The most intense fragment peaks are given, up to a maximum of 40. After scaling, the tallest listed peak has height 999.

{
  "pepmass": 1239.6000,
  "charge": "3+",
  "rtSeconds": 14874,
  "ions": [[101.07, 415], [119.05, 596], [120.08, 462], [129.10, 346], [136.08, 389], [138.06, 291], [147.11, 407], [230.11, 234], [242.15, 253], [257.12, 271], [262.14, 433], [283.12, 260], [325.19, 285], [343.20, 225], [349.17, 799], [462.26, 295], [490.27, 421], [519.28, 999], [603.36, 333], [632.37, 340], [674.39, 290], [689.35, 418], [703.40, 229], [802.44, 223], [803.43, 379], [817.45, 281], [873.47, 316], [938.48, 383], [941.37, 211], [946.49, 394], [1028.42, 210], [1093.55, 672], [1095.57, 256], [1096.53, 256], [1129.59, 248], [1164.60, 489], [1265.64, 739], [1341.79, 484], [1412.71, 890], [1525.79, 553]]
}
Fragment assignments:
imm. Q: 101.07
imm. F: 120.08
y_1-H2O: 129.10
y_1: 147.11
int(TQ): 230.11
int(QL): 242.15
int(QQ): 257.12
y_2: 262.14
b_3-H2O: 325.19
b_3: 343.20
y_3: 349.17
y_4: 462.26
b_4: 490.27
y_5: 519.28
b_5: 603.36
y_6: 632.37
b_6: 674.39
y_7: 703.40
b_7: 803.43
y_8: 817.45
y_9: 946.49
y_10: 1093.55
y_11: 1164.60
y_12: 1265.64
y_13: 1412.71
y_14: 1525.79
Best hit: LTQFLAESTEDQNNETQQLLFTAFENALGLSDK with an M+1 precursor [30%] / LTQFLAESTEDQNN[Deamidated]ETQQLLFTAFENALGLSDK [15%] / LTQFLAESTEDQN[Deamidated]NETQQLLFTAFENALGLSDK [15%] / LTQFLAESTEDQNNETQ[Deamidated]QLLFTAFENALGLSDK [10%]
Neutral mass: 3715.778 Da (M+1 peak)

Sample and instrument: Organism(s): Homo sapiens. The sample: material: cells; extract: HLA class I bound peptides (immunoprecipitation); fraction: SCX fraction 2. Spectra were acquired by HCD fragmentation.